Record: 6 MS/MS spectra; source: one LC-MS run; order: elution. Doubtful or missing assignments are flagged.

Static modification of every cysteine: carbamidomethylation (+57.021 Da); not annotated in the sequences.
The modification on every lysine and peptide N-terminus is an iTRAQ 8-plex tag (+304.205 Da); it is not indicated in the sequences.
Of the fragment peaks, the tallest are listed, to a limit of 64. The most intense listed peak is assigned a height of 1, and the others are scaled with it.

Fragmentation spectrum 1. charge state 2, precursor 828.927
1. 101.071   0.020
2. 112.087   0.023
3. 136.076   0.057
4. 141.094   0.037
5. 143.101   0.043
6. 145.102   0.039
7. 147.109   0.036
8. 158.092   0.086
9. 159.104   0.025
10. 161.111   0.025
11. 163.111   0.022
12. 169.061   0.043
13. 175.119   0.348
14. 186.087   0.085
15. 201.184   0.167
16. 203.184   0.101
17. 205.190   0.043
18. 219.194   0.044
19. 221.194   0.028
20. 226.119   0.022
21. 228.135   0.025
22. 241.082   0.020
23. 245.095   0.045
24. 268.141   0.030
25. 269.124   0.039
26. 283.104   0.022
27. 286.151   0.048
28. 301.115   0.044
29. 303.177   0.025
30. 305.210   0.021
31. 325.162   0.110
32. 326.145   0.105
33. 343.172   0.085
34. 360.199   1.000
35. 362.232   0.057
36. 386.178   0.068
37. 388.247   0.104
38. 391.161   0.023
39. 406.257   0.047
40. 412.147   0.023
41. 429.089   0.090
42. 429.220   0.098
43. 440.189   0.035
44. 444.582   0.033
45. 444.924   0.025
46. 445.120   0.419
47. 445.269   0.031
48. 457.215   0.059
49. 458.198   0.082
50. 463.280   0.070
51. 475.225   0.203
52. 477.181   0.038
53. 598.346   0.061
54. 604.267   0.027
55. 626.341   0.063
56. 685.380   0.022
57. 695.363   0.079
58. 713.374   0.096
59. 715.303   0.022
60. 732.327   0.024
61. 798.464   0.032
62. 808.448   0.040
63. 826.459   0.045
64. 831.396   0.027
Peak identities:
| m/z | ion |
|---|---|
| 175.12 | y1 |
| 303.18 | y2 |
| 360.20 | y3 |
| 475.23 | y4 |
| 604.27 | y5 |
| 732.33 | y6 |
| 831.40 | y7 |
| 406.26 | b1 |
| 463.28 | b2 |
| 626.34 | b3 |
| 713.37 | b4 |
| 826.46 | b5 |
| 158.09 | y1-NH3 |
| 286.15 | y2-NH3 |
| 343.17 | y3-NH3 |
| 457.22 | y4-H2O |
| 458.20 | y4-NH3 |
| 715.30 | y6-NH3 |
| 445.27 | b2-H2O |
| 695.36 | b4-H2O |
| 808.45 | b5-H2O |
| 598.35 | a3 |
| 685.38 | a4 |
| 798.46 | a5 |
| 186.09 | int(GQ) |
| 228.14 | int(VQ) |
| 301.12 | int(N[+0.9840]GQ) |
| 101.07 | immonium Q |
| 112.09 | immonium R-NH3 |
| 136.08 | immonium Y |
| 305.21 | whole tag |
Proposed sequence: TGYSLVQEN[+0.9840]GQR
Assignment confidence: 0.99
Formula: C63[13C]7H113N20[15N]O25; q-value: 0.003

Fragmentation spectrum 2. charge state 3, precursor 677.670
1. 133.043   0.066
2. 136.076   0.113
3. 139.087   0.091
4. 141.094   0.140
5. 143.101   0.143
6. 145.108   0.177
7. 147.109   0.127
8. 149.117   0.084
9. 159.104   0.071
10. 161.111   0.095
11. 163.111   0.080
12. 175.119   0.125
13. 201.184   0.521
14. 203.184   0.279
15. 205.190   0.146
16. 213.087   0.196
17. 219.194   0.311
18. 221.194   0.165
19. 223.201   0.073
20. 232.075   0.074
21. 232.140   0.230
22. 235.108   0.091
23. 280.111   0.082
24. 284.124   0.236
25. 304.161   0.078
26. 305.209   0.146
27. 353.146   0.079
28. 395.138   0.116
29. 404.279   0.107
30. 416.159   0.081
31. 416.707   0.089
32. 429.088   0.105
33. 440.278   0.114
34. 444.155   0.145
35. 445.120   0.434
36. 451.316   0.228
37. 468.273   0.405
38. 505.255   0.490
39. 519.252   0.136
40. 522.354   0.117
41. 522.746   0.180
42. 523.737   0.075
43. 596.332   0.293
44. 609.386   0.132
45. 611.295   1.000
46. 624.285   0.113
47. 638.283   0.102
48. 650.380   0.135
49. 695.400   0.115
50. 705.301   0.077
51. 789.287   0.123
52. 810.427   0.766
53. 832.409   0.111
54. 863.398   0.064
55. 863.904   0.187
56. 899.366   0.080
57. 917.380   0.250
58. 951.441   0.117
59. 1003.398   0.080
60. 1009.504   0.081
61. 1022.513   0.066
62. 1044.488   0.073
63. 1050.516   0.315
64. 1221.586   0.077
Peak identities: none
Proposed sequence: no confident match

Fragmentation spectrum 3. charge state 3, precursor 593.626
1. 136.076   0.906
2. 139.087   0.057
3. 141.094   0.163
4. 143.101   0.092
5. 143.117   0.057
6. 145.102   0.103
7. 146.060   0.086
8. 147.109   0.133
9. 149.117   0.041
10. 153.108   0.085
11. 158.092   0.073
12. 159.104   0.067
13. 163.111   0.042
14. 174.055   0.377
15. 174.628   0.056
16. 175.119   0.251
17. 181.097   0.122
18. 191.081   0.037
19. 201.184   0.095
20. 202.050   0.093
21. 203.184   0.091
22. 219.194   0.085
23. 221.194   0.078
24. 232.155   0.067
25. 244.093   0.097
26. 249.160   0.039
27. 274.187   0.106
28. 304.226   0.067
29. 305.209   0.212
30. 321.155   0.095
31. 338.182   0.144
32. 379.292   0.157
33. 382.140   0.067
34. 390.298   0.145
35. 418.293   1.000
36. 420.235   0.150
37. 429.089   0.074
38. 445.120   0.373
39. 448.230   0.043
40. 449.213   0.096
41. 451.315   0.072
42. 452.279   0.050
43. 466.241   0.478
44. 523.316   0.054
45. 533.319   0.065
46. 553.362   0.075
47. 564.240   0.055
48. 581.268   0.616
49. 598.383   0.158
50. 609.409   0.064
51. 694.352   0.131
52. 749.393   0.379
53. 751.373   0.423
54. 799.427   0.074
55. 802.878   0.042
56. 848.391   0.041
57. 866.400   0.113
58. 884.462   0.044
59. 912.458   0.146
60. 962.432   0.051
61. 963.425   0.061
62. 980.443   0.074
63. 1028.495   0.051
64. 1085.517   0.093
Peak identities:
| m/z | ion |
|---|---|
| 175.12 | y1 |
| 338.18 | y2 |
| 466.24 | y3 |
| 581.27 | y4 |
| 694.35 | y5 |
| 751.37 | y6 |
| 866.40 | y7 |
| 980.44 | y8 |
| 418.29 | b1 |
| 799.43 | b3 |
| 1028.50 | b5 |
| 1085.52 | b6 |
| 158.09 | y1-NH3 |
| 321.16 | y2-NH3 |
| 448.23 | y3-H2O |
| 449.21 | y3-NH3 |
| 564.24 | y4-NH3 |
| 848.39 | y7-H2O |
| 962.43 | y8-H2O |
| 963.43 | y8-NH3 |
| 390.30 | a1 |
| 553.36 | a2 |
| 244.09 | int(DQ) |
| 382.14 | int(YW[+31.9898]) |
| 136.08 | immonium Y |
| 305.21 | whole tag |
Proposed sequence: IYW[+31.9898]NDGLDQYR
Assignment confidence: 0.90
Formula: C73[13C]7H115N20[15N]O25; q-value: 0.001

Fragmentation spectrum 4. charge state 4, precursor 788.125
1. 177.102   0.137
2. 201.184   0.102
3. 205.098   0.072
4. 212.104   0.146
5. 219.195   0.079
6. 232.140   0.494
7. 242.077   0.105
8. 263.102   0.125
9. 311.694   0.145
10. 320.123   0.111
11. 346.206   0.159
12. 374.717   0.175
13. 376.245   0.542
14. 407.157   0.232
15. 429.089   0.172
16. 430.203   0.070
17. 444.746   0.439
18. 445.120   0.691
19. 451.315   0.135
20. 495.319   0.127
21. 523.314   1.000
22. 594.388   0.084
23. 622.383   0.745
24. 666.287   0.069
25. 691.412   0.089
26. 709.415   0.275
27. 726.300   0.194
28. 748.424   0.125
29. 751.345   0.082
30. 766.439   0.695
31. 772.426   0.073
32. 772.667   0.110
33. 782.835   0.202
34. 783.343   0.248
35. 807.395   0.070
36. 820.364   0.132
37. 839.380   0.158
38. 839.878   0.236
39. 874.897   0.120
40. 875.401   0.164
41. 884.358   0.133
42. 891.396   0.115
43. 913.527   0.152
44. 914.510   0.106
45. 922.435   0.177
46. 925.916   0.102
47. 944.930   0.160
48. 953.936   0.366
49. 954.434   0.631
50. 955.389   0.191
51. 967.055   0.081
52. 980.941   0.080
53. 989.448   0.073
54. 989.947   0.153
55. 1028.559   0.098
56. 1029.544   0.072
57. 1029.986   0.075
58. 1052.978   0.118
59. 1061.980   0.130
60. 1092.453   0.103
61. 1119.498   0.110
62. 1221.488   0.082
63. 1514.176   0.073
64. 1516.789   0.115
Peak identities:
| m/z | ion |
|---|---|
| 232.14 | y2 |
| 666.29 | y5 |
| 407.16 | y6 2+ |
| 884.36 | y7 |
| 955.39 | y8 |
| 1092.45 | y9 |
| 1221.49 | y10 |
| 726.30 | y12 2+ |
| 782.84 | y13 2+ |
| 839.38 | y14 2+ |
| 874.90 | y15 2+ |
| 953.94 | y17 2+ |
| 989.45 | y18 2+ |
| 376.25 | b1 |
| 523.31 | b2 |
| 622.38 | b3 |
| 709.42 | b4 |
| 766.44 | b5 |
| 913.53 | b6 |
| 430.20 | y4-H2O |
| 820.36 | y7-CH4SO |
| 891.40 | y8-CH4SO |
| 944.93 | y17-H2O 2+ |
| 980.94 | y18-NH3 2+ |
| 1052.98 | y20-NH3 2+ |
| 691.41 | b4-H2O |
| 748.42 | b5-H2O |
| 495.32 | a2 |
| 594.39 | a3 |
| 177.10 | int(GF-CO) |
| 205.10 | int(GF) |
| 263.10 | int(FD) |
| 320.12 | int(W[+31.9898]T) |
| 783.34 | y13 2+ 13C |
| 839.88 | y14 2+ 13C |
| 875.40 | y15 2+ 13C |
| 954.43 | y17 2+ 13C |
| 989.95 | y18 2+ 13C |
Proposed sequence: AFVSGFDGSAGTAIITEEHAAM[+15.9949]W[+31.9898]TDGR
Assignment confidence: 0.85
Formula: C129[13C]7H205N36[15N]O47S; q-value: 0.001; Source protein: Xaa-Pro aminopeptidase 1 (Xpnpep1, O54975)

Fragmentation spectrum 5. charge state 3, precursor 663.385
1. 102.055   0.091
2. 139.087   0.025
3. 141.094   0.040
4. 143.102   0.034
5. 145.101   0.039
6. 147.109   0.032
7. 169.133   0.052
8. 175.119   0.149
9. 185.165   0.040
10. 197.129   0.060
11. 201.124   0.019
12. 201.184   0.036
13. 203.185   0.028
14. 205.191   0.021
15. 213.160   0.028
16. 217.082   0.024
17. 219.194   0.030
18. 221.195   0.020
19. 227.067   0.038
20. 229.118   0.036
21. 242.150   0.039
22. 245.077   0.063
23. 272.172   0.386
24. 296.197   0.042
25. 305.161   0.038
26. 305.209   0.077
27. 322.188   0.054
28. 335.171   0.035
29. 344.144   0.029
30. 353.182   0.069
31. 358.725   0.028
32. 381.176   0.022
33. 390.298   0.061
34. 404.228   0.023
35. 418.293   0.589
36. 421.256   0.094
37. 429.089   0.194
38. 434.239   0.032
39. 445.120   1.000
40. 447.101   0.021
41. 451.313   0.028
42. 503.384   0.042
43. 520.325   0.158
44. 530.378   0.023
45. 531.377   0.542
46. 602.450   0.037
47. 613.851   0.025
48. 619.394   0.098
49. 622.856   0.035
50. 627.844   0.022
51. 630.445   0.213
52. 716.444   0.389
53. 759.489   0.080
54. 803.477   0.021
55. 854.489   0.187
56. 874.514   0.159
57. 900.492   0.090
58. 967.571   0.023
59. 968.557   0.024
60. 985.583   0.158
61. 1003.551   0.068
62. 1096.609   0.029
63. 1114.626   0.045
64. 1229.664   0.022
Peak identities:
| m/z | ion |
|---|---|
| 175.12 | y1 |
| 322.19 | y2 |
| 421.26 | y3 |
| 520.33 | y4 |
| 619.39 | y5 |
| 716.44 | y6 |
| 358.73 | y6 2+ |
| 803.48 | y7 |
| 985.58 | y9 |
| 1114.63 | y10 |
| 1229.66 | y11 |
| 418.29 | b1 |
| 531.38 | b2 |
| 630.45 | b3 |
| 759.49 | b4 |
| 874.51 | b5 |
| 1003.55 | b6 |
| 305.16 | y2-NH3 |
| 404.23 | y3-NH3 |
| 854.49 | y8-H2O |
| 967.57 | y9-H2O |
| 968.56 | y9-NH3 |
| 1096.61 | y10-H2O |
| 390.30 | a1 |
| 503.38 | a2 |
| 602.45 | a3 |
| 169.13 | int(PV-CO) |
| 185.17 | int(LV-CO) |
| 197.13 | int(PV) |
| 201.12 | int(VE-CO) |
| 213.16 | int(LV) |
| 217.08 | int(ED-CO) |
| 227.07 | int(ED-H2O) |
| 229.12 | int(VE) |
| 245.08 | int(ED) |
| 296.20 | int(PVV) |
| 344.14 | int(VED) |
| 353.18 | int(S[-18.0106]SPV) |
| 102.06 | immonium E |
| 305.21 | whole tag |
Proposed sequence: ILVEDELS[-18.0106]SPVVVFR
Assignment confidence: 0.85
Other possibilities: ILVEDELSS[-18.0106]PVVVFR (0.05)
Formula: C85[13C]7H150N21[15N]O26; Source protein: Pyridoxal-dependent decarboxylase domain-containing protein 1 (Pdxdc1, A0A1W2Q6L1)

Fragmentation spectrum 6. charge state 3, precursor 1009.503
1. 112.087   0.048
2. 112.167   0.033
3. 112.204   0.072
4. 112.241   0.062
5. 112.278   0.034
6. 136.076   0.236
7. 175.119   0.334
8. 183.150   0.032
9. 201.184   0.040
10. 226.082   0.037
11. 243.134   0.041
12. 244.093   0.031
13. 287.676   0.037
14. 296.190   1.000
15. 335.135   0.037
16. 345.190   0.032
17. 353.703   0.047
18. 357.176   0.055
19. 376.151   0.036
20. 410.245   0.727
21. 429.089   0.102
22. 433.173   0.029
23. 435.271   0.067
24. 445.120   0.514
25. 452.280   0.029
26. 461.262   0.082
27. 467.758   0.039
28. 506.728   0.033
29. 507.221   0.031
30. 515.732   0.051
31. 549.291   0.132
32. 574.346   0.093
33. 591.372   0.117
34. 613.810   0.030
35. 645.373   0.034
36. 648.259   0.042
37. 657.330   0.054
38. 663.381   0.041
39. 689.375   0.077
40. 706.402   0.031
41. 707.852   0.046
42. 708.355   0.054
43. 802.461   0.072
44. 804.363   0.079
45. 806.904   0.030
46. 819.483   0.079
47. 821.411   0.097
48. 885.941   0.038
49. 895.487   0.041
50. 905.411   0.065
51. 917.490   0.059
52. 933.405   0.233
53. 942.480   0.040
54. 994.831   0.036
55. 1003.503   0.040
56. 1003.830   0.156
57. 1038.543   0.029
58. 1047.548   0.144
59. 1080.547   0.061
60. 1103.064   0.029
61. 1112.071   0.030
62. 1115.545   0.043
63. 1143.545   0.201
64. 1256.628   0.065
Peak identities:
| m/z | ion |
|---|---|
| 175.12 | y1 |
| 549.29 | b2 |
| 1003.50 | p-H2O 3+ |
| 1003.83 | p-NH3 3+ |
| 112.09 | immonium R-NH3 |
Proposed sequence: EDGRGEDSKGAGLPSQN[+0.9840]SNAGGTGR
Assignment confidence: 0.25
Other possibilities: EDGRGEDSKGAGLPSQNSN[+0.9840]AGGTGR (0.20); EDGRGEDSKGAGLPSQ[+0.9840]NSNAGGTGR (0.15)

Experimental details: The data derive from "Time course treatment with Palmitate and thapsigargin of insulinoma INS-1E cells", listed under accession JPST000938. This one is from Rattus rattus. Conditions of this sample: material: INS-1E insulinoma cells; strain: INS-1E. The protease here was trypsin. Mass spectrometer: LTQ Orbitrap Velos. Fragmentation method: HCD.